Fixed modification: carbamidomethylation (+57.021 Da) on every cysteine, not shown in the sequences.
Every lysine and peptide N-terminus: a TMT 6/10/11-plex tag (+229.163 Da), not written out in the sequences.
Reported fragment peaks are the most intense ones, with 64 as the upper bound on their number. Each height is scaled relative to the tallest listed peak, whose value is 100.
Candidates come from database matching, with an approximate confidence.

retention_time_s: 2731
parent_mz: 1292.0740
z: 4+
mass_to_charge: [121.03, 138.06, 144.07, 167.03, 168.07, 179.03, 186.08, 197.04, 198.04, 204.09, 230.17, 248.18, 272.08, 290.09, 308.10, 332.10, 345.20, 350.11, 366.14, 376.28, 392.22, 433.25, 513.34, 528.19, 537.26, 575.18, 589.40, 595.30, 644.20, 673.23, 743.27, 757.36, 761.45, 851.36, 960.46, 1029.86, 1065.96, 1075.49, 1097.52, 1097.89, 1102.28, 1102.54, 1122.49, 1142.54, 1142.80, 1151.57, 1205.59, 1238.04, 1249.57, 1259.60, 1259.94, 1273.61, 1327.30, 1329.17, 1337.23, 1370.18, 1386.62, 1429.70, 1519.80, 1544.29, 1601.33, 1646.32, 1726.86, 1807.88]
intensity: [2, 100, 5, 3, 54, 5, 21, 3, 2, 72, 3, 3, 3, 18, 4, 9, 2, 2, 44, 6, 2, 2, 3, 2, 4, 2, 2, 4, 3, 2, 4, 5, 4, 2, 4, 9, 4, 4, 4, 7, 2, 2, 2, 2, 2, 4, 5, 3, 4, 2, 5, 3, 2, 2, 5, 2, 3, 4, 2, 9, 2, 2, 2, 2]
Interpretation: unidentified

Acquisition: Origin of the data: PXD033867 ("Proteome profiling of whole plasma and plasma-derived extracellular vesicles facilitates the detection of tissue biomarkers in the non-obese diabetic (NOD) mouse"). Sample origin: Mus musculus. Sample conditions: strain: NOD; fraction: HiRIEF fraction 01. The peptides result from digestion with trypsin. How were the spectra acquired? On Q Exactive HF, using HCD.